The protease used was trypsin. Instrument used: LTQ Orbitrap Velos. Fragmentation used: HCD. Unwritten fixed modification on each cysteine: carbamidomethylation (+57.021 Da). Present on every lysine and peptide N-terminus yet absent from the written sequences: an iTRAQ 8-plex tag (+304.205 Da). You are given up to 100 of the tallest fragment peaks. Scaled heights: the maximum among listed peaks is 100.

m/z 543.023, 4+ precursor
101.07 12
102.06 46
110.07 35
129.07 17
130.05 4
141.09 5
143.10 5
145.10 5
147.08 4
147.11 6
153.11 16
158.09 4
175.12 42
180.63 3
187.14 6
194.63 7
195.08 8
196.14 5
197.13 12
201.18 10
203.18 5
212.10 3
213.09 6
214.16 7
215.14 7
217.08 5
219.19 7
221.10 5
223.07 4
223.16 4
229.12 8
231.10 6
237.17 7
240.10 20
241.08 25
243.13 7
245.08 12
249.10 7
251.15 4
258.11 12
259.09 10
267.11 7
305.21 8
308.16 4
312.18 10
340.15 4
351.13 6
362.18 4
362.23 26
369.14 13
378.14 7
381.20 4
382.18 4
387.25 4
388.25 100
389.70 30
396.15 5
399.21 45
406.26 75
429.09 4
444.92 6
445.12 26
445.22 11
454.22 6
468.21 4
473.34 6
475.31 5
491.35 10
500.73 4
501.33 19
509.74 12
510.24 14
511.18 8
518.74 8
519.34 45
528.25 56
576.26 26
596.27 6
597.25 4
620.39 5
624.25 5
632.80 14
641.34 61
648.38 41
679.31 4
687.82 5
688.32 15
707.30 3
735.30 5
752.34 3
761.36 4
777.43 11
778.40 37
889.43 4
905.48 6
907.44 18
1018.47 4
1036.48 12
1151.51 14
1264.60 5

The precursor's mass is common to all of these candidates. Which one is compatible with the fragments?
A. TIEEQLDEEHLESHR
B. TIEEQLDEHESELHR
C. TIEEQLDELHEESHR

Answer A: TIEEQLDEEHLESHR.

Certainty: 99%
Annotated peaks: 101.07 imm. Q; 102.06 imm. E; 110.07 imm. H; 158.09 y1-NH3+; 175.12 y1+; 215.14 internal-IE-CO; 217.08 internal-ES; 223.16 internal-HL-CO; 229.12 internal-LD; 231.10 internal-EE-CO; 240.10 internal-EQ-H2O; 241.08 internal-EE-H2O; 243.13 internal-IE; 245.08 internal-DE; 249.10 internal-EH-H2O; 251.15 internal-HL; 258.11 internal-EQ; 259.09 internal-EE; 267.11 internal-EH; 305.21 cleaved tag; 312.18 y2+; 378.14 internal-EEH-H2O; 381.20 y3-H2O+; 382.18 y3-NH3+; 389.70 y6++; 396.15 internal-EEH; 399.21 y3+; 406.26 b1+; 445.22 y7-H2O++; 454.22 y7++; 491.35 a2+; 501.33 b2-H2O+; 509.74 y8-H2O++; 510.24 y4-H2O+; 511.18 internal-DEEH; 518.74 y8++; 519.34 b2+; 528.25 y4+; 576.26 y9++; 620.39 a3+; 632.80 y10++; 641.34 y5+; 648.38 b3+; 687.82 y11-H2O++; 688.32 y11-NH3++; 752.34 y12-H2O++; 777.43 b4+; 778.40 y6+; 889.43 y7-H2O+; 905.48 b5+; 907.44 y7+; 1018.47 y8-H2O+; 1036.48 y8+; 1151.51 y9+; 1264.60 y10+